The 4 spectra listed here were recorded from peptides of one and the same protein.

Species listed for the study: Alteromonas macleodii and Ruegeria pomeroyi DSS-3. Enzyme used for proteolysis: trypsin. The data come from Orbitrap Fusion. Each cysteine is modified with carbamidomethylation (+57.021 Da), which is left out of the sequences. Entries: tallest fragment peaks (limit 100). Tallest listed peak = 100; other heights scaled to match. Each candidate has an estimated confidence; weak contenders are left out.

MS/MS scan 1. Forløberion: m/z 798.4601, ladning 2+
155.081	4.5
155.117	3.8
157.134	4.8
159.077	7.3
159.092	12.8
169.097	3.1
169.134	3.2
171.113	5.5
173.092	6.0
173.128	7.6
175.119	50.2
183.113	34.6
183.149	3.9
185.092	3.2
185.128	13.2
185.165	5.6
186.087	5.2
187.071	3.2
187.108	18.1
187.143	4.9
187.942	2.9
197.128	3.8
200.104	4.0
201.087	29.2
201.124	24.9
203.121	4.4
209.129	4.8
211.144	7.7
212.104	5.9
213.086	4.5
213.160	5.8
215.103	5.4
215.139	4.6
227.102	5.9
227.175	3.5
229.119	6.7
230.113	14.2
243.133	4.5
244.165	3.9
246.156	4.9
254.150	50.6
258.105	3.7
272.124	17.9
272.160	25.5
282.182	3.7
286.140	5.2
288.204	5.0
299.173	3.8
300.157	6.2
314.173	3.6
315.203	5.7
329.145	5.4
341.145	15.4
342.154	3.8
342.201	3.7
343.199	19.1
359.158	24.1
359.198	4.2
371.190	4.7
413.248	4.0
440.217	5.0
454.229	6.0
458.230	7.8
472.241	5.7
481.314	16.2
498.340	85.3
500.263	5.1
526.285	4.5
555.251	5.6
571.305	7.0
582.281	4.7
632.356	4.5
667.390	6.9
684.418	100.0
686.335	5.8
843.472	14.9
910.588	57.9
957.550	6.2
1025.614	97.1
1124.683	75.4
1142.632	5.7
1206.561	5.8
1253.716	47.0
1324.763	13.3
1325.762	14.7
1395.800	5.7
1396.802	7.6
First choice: LSAAEVDLIWPLLR, very high
Peak annotations: 175.119 = y1; 288.204 = y2; 498.340 = y4; 684.418 = y5; 910.588 = y7; 1025.614 = y8; 1124.683 = y9; 1253.716 = y10; 1324.763 = y11; 1395.800 = y12; 201.124 = b2; 272.160 = b3; 343.199 = b4; 472.241 = b5; 571.305 = b6; 686.335 = b7; 481.314 = y4-NH3; 667.390 = y5-NH3; 183.113 = b2-H2O; 254.150 = b3-H2O; 454.229 = b5-H2O; 173.128 = a2; 244.165 = a3; 315.203 = a4; 159.077 = SA internal; 173.092 = AE-CO internal; 183.149 = PL-CO internal; 187.108 = VD-CO internal; 201.087 = AE internal; 211.144 = PL internal; 212.104 = SAA-H2O internal; 215.103 = VD internal; 227.175 = LI internal; 229.119 = EV internal; 230.113 = SAA internal; 272.124 = AAE internal; 300.157 = AEV internal; 342.201 = DLI internal; 359.158 = SAAE internal; 371.190 = AAEV internal; 159.092 = imm. W; 1325.762 = y11 M+1; 1396.802 = y12 M+1

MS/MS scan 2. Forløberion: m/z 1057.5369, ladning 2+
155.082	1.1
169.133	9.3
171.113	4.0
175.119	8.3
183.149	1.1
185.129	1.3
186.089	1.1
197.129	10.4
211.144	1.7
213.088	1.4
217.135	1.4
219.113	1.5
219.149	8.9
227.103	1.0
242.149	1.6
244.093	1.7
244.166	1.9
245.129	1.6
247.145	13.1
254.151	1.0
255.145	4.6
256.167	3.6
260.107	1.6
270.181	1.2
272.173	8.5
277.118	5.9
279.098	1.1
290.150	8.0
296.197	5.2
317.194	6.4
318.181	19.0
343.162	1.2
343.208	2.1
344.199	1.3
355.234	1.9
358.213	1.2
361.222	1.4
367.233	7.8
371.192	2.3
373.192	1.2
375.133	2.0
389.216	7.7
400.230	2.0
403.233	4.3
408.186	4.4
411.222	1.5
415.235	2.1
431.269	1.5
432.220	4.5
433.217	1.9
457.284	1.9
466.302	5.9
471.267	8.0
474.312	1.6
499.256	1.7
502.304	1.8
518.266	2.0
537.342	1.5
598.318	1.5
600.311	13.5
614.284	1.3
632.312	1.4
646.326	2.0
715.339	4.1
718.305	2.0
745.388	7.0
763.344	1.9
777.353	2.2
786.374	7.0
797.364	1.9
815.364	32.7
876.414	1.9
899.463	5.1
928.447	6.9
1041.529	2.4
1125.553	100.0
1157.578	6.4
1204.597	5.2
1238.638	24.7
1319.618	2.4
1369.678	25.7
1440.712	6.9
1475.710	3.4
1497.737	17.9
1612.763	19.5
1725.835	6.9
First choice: VFAALDGAMLPEIADEAGAPR, very high
Peak annotations: 175.119 = y1; 272.173 = y2; 343.208 = y3; 400.230 = y4; 471.267 = y5; 600.311 = y6; 715.339 = y7; 786.374 = y8; 899.463 = y9; 1125.553 = y11; 1238.638 = y12; 1369.678 = y13; 1440.712 = y14; 1497.737 = y15; 1612.763 = y16; 1725.835 = y17; 247.145 = b2; 318.181 = b3; 389.216 = b4; 502.304 = b5; 745.388 = b8; 255.145 = y2-NH3; 219.149 = a2; 361.222 = a4; 183.149 = LP-CO internal; 185.129 = AL internal; 211.144 = LP internal; 219.113 = FA internal; 227.103 = PE internal; 244.093 = DGA internal; 256.167 = AAL internal; 260.107 = GAM internal; 290.150 = FAA internal; 371.192 = AALD internal; 373.192 = GAML internal; 375.133 = DGAM internal; 403.233 = FAAL internal; 411.222 = PEIA internal

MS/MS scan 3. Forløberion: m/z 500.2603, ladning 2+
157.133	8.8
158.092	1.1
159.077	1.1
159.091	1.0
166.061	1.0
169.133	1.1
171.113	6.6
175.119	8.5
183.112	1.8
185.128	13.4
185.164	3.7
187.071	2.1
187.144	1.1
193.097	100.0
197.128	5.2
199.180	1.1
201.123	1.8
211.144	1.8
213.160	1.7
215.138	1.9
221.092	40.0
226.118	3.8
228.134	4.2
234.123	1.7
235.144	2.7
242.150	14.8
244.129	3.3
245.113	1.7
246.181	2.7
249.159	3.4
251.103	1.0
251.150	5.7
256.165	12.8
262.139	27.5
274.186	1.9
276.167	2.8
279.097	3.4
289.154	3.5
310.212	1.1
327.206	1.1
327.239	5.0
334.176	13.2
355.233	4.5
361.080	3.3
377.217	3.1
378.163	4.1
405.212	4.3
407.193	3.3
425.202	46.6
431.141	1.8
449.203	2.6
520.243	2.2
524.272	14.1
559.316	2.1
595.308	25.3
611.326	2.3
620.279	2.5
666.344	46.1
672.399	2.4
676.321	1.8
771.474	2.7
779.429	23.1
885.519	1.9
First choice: GYLAAVYDK, very high
Peak annotations: 262.139 = y2; 425.202 = y3; 524.272 = y4; 595.308 = y5; 666.344 = y6; 779.429 = y7; 221.092 = b2; 334.176 = b3; 405.212 = b4; 244.129 = y2-H2O; 245.113 = y2-NH3; 407.193 = y3-H2O; 289.154 = y5-H2O 2+; 193.097 = a2; 377.217 = a4; 157.133 = LA-CO internal; 171.113 = AV internal; 185.128 = LA internal; 242.150 = AAV internal; 251.103 = YD-CO internal; 256.165 = LAA internal; 279.097 = YD internal; 355.233 = LAAV internal; 378.163 = VYD internal; 449.203 = AVYD internal

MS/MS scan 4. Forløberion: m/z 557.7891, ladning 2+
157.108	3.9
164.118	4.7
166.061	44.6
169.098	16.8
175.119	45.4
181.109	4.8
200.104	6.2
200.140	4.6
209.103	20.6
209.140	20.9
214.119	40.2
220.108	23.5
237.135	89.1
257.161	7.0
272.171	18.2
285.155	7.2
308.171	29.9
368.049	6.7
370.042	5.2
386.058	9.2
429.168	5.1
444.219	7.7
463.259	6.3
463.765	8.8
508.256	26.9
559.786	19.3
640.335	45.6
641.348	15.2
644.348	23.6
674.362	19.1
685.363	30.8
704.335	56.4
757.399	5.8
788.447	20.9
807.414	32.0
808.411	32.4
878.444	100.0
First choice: VHAYLNQNR, very high
Peak annotations: 175.119 = y1; 644.348 = y5; 807.414 = y6; 878.444 = y7; 508.256 = y8 2+; 237.135 = b2; 308.171 = b3; 157.108 = y1-H2O; 808.411 = b7-H2O; 209.140 = a2; 181.109 = HA-CO internal; 209.103 = HA internal

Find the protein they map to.
M23/M37 peptidase/aminotransferase, class III (SPO0791, Q5LVB1, Ruegeria pomeroyi).

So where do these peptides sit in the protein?
VFAALDGAMLPEIADEAGAPR (77-97), LSAAEVDLIWPLLR (265-278), VHAYLNQNR (341-349), GYLAAVYDK (793-801).

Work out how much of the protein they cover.
53/1018 residues (5%).